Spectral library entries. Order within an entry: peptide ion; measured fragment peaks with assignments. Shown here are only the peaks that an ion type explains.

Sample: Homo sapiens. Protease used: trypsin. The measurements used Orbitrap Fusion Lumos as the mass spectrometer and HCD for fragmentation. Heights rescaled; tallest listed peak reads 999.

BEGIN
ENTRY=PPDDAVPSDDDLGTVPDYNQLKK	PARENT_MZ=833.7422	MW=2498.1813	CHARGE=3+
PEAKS
[173.128] 89 "TV-CO internal"
[183.112] 63 "TV-H2O internal"
[201.123] 30 "TV internal"
[213.086] 40 "PD internal"
[388.292] 27 "y3"
[399.152] 29 "PDDA internal"
[415.147] 36 "PSDD internal"
[425.167] 74 "b4"
[490.193] 35 "PDYN internal"
[496.204] 102 "b5"
[503.272] 239 "y8++"
[530.173] 220 "PSDDD internal"
[552.806] 33 "y9++"
[567.277] 127 "a6"
[577.262] 33 "b6-H2O"
[595.272] 725 "b6"
[618.252] 80 "PDYNQ internal"
[630.393] 31 "y5"
[643.257] 36 "PSDDDL internal"
[731.336] 76 "PDYNQL internal"
[793.457] 129 "y6"
[894.386] 46 "b9"
[908.484] 86 "y7"
[987.524] 43 "y8-H2O"
[988.511] 56 "y8-NH3"
[1005.537] 999 "y8"
[1009.411] 50 "b10"
[1104.604] 87 "y9"
[1106.427] 29 "b11-H2O"
[1124.438] 635 "b11"
[1205.652] 49 "y10"
[1262.674] 117 "y11"
[1294.546] 40 "b13"
[1377.581] 183 "b14-H2O"
END
P(correct): 90%

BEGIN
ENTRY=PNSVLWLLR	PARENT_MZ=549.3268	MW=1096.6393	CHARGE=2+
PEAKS
[158.093] 15 "y1-NH3"
[159.092] 28 "W immonium"
[175.119] 209 "y1"
[195.077] 46 "b2-NH3"
[202.083] 32 "NS internal"
[212.103] 564 "b2"
[271.141] 28 "a3"
[271.177] 37 "y2-NH3"
[272.177] 20 "LW-CO internal"
[281.125] 159 "b3-H2O"
[282.109] 30 "b3-NH3"
[283.141] 17 "NSV-H2O internal"
[288.204] 95 "y2"
[299.136] 300 "b3"
[300.171] 58 "LW internal"
[300.192] 15 "SVL internal"
[301.151] 31 "NSV internal"
[370.210] 67 "a4"
[380.194] 110 "b4-H2O"
[381.178] 91 "b4-NH3"
[384.262] 29 "y3-NH3"
[398.205] 92 "b4"
[401.288] 177 "y3"
[413.256] 31 "LWL internal"
[483.293] 32 "a5"
[486.272] 17 "SVLW internal"
[493.278] 17 "b5-H2O"
[494.263] 30 "b5-NH3"
[511.289] 30 "b5"
[540.323] 63 "precursor-H2O++"
[540.819] 67 "precursor-NH3++"
[570.342] 30 "y4-NH3"
[587.368] 546 "y4"
[680.344] 16 "b6-NH3"
[683.429] 16 "y5-NH3"
[697.369] 17 "b6"
[700.452] 980 "y5"
[799.520] 300 "y6"
[868.541] 42 "y7-H2O"
[886.552] 999 "y7"
[982.584] 81 "y8-H2O"
[983.574] 124 "y8-NH3"
END
P(correct): 99%